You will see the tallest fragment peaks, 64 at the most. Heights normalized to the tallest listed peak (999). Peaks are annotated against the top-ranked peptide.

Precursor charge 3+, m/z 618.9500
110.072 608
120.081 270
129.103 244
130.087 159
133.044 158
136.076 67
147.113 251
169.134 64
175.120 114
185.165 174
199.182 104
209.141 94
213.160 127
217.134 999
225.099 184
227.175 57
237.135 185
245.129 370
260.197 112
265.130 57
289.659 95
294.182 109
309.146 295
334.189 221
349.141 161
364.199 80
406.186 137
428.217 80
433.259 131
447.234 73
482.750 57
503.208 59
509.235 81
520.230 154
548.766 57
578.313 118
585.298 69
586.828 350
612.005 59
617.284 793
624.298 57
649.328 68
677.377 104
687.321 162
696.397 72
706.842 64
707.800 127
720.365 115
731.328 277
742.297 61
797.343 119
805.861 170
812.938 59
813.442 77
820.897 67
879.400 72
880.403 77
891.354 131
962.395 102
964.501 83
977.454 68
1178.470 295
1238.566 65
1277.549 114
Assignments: 175.120 = y1 +R | 406.186 = y3 +AC(cam) | 520.230 = y4 +N | 617.284 = y5 +P | 309.146 = y5²⁺ | 731.328 = y6 +N | 891.354 = y7 +C(cam) | 962.395 = y8 +A | 1178.470 = y10 +SE | 1277.549 = y11 +V | 707.800 = y12²⁺ +H | 805.861 = y14²⁺ +PV | 879.400 = y15²⁺ +F | 245.129 = b2 +PF | 578.313 = b5 +PVH | 289.659 = b5²⁺ | 677.377 = b6 +V | 447.234 = b8²⁺ +SE | 964.501 = b9 +A | 482.750 = b9²⁺ | 1238.566 = b11 +C(cam)N | 503.208 = y4-NH3 | 797.343 = y14-NH3²⁺ | 217.134 = a2 | 209.141 = int. VH-CO | 237.135 = int. VH | 334.189 = int. PVH | 433.259 = int. PVHV | 649.328 = int. PVHVSE | 110.072 = immonium H | 120.081 = immonium F | 133.044 = immonium C(cam)
Best candidate: PFPVHVSEAC(cam)NPNAC(cam)R, 0.99
Modifications: carbamidomethylation on C10 and carbamidomethylation on C15; Elemental formula: C78H119N25O24S2; Backbone bonds with an ion: 12 of 15

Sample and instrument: Source species: Homo sapiens. Sample conditions: material: cells; extract: HLA class I bound peptides (immunoprecipitation); fraction: SCX fraction 3. Dissociation method: HCD.